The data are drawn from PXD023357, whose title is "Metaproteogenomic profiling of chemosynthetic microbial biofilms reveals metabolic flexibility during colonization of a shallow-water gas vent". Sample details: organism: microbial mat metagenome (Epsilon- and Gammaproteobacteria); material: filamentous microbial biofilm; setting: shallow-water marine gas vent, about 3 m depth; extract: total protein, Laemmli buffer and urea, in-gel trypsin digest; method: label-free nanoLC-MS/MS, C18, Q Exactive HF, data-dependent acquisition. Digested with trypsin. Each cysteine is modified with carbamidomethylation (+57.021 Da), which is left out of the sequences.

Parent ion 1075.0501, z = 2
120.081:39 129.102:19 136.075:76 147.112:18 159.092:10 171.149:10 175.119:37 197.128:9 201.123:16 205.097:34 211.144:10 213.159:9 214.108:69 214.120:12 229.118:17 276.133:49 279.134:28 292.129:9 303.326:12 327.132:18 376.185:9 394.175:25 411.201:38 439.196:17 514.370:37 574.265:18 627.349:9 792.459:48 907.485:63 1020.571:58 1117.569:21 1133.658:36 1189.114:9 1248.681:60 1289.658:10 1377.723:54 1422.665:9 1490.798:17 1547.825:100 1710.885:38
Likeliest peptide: FGAYYGLEDIIDYDLILR
Certainty: medium
Other possibilities: FGAYYGLEDLIDYDLILR [very low]
Observed mass: 2148.086 Da
Peak assignments, assuming the first: 120.081 [immonium F], 136.075 [immonium Y], 175.119 [y1], 201.123 [internal DI-CO], 205.097 [b2], 229.118 [internal DI], 276.133 [b3], 292.129 [internal GAY], 327.132 [internal YY], 411.201 [a4], 439.196 [b4], 514.370 [y4], 792.459 [y6], 907.485 [y7], 1020.571 [y8], 1133.658 [y9], 1248.681 [y10], 1377.723 [y11], 1490.798 [y12], 1547.825 [y13], 1710.885 [y14]